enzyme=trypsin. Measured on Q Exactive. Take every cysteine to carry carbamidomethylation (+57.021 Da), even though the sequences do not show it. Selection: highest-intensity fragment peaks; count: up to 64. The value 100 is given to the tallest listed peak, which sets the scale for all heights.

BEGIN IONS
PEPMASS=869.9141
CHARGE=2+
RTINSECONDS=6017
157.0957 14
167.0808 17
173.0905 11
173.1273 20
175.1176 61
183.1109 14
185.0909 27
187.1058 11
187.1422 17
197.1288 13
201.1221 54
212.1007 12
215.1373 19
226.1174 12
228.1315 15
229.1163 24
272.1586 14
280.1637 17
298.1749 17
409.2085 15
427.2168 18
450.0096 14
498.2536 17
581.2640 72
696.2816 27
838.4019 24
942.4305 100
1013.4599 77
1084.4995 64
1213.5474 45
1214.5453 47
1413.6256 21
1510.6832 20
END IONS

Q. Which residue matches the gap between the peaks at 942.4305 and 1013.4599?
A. The gap equals 71.0294 and corresponds to alanine (A), which has a residue mass of 71.0371.

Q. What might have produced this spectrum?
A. VEPSLEAAFVDYGADR (99%)

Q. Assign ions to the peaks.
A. 157.0957: int PS-28 | 167.0808: int PS-18 | 175.1176: y1 | 185.0909: int PS | 201.1221: a2 | 229.1163: b2 | 298.1749: a3 | 427.2168: int EPSL | 498.2536: int PSLEA | 581.2640: y5 | 942.4305: y8 | 1013.4599: y9 | 1084.4995: y10 | 1213.5474: y11 | 1214.5453: y11+i

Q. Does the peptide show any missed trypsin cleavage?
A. None were missed.

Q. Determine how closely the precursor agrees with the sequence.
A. The theoretical value, m/z 869.9178, yields a relative error of -4.2 ppm.

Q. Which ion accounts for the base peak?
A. That's y8 at m/z 942.4305, in other words the last 8 residues (FVDYGADR), charge 1+.

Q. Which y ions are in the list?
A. y1, y5, y8, y9, y10 and y11.